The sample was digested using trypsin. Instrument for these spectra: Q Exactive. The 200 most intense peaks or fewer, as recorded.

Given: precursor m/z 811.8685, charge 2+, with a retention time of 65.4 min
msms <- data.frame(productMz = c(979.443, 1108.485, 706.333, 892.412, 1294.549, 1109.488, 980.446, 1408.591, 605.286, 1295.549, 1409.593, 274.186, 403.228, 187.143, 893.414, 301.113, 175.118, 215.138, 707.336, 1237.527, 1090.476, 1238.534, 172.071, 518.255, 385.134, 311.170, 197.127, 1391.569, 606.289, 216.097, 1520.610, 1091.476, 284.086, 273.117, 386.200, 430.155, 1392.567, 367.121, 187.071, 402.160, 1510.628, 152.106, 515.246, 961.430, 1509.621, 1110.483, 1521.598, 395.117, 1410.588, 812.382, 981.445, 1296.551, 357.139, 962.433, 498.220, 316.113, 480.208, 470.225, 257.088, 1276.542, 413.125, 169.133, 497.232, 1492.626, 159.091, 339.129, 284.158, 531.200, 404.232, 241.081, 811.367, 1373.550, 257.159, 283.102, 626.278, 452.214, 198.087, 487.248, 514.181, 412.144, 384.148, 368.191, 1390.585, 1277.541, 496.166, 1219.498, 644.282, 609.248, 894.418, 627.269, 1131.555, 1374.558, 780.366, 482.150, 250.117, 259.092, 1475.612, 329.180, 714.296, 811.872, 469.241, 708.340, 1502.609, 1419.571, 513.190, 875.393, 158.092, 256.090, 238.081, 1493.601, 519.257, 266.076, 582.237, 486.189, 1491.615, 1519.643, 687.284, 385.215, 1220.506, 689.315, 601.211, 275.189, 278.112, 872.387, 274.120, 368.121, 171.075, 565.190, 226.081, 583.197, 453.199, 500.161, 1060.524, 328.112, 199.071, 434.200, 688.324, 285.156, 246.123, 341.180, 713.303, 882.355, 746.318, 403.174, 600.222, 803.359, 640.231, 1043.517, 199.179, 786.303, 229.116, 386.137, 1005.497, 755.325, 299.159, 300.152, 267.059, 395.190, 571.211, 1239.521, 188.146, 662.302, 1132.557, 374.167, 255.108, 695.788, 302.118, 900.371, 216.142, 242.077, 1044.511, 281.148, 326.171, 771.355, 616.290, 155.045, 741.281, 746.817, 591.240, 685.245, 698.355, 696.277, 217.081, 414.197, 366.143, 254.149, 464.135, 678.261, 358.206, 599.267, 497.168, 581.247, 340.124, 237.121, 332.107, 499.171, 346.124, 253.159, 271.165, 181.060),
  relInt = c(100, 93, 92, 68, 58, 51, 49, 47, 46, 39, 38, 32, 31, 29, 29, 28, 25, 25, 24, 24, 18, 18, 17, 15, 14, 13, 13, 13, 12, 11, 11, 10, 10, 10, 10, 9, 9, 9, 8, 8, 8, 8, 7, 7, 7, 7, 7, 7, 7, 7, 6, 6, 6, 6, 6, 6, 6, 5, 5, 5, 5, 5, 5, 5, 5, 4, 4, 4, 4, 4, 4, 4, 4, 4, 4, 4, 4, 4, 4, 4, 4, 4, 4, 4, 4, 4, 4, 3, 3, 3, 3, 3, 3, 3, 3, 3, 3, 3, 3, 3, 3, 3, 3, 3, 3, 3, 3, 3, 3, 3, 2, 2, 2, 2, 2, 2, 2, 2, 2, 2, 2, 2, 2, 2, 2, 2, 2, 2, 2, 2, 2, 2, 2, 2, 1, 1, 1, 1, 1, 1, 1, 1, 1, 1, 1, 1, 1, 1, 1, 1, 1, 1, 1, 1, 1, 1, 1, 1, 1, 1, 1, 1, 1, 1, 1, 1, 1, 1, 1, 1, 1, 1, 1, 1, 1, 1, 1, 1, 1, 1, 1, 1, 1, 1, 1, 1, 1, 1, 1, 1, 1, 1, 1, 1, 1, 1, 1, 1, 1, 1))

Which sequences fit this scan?
* LTNGEESWTSDEVR: very high, 99%

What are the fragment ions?
175.118: y1 | 274.186: y2 | 403.228: y3 | 518.255: y4 | 605.286: y5 | 706.333: y6 | 892.412: y7 | 979.443: y8 | 1108.485: y9 | 1237.527: y10 | 1294.549: y11 | 1408.591: y12 | 755.325: y13(2+) | 215.138: b2 | 329.180: b3 | 386.200: b4 | 515.246: b5 | 644.282: b6 | 158.092: y1-17 | 257.159: y2-17 | 385.215: y3-18 | 688.324: y6-18 | 875.393: y7-17 | 961.430: y8-18 | 1090.476: y9-18 | 1276.542: y11-18 | 1390.585: y12-18 | 1391.569: y12-17 | 695.788: y12-18(2+) | 1491.615: y13-18 | 746.318: y13-18(2+) | 197.127: b2-18 | 311.170: b3-18 | 368.191: b4-18 | 497.232: b5-18 | 498.220: b5-17 | 626.278: b6-18 | 713.303: b7-18 | 714.296: b7-17 | 900.371: b8-17 | 187.143: a2 | 358.206: a4 | 487.248: a5 | 616.290: a6 | 172.071: internal-NG | 187.071: internal-GE | 198.087: internal-TN-18 | 199.071: internal-ES-18 | 216.097: internal-TN | 217.081: internal-ES | 229.116: internal-EV | 241.081: internal-EE-18 | 255.108: internal-TNG-18 | 259.092: internal-EE | 273.117: internal-TNG | 283.102: internal-NGE-18 | 301.113: internal-NGE | 316.113: internal-GEE | 328.112: internal-EES-18 | 332.107: internal-SDE | 346.124: internal-EES | 402.160: internal-TNGE | 430.155: internal-NGEE | 159.091: immonium W | 188.146: a2+i | 216.142: b2+i | 274.120: internal-TNG+i | 275.189: y2+i | 302.118: internal-NGE+i | 404.232: y3+i | 519.257: y4+i | 606.289: y5+i | 707.336: y6+i | 708.340: y6+2i | 746.817: y13-18(2+)+i | 893.414: y7+i | 894.418: y7+2i | 962.433: y8-18+i | 980.446: y8+i | 981.445: y8+2i | 1091.476: y9-18+i | 1109.488: y9+i | 1110.483: y9+2i | 1238.534: y10+i | 1277.541: y11-18+i | 1295.549: y11+i | 1296.551: y11+2i | 1392.567: y12-17+i | 1409.593: y12+i | 1410.588: y12+2i